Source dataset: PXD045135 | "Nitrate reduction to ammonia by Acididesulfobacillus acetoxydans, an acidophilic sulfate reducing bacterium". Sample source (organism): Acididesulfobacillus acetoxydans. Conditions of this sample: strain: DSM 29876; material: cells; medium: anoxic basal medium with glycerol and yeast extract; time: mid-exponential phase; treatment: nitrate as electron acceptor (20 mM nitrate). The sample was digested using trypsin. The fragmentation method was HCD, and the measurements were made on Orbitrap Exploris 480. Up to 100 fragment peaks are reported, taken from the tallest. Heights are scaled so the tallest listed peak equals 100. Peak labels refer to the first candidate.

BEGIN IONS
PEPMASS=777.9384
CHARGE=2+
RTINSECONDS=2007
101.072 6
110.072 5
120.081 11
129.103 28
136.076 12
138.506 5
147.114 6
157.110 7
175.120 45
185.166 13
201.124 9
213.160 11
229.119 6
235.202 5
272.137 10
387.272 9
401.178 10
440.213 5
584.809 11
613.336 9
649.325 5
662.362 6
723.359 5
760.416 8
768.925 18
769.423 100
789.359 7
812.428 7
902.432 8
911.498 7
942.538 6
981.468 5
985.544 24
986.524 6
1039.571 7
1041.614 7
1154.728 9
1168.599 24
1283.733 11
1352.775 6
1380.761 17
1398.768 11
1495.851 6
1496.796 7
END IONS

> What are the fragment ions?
[(175.120, "y1 +R"), (387.272, "y3 +LV"), (942.538, "y8"), (1041.614, "y9 +V"), (1283.733, "y11 +EL"), (1398.768, "y12 +D"), (272.137, "b2 +RD"), (401.178, "b3 +E"), (613.336, "b5 +LV"), (812.428, "b7 +QA"), (911.498, "b8 +V"), (1039.571, "b9 +Q"), (1168.599, "b10 +E"), (584.809, "b10++"), (1380.761, "b12 +LV"), (157.110, "y1-H2O"), (768.925, "precursor-H2O++"), (769.423, "precursor-NH3++"), (185.166, "internal LV-CO"), (213.160, "internal LV"), (101.072, "immonium Q")]

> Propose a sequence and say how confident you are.
RDELVQAVQELVR
Est. probability: 99%

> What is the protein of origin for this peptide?
Beta-Ala-Xaa dipeptidase (DEACI_2857, A0A8S0WPU6), residues 11 to 23.

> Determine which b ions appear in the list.
b2, b3, b5, b7, b8, b9, b10 and b12.

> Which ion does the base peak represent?
The peak at m/z 769.423 is assigned to precursor-NH3++, which represents the whole peptide after loss of ammonia.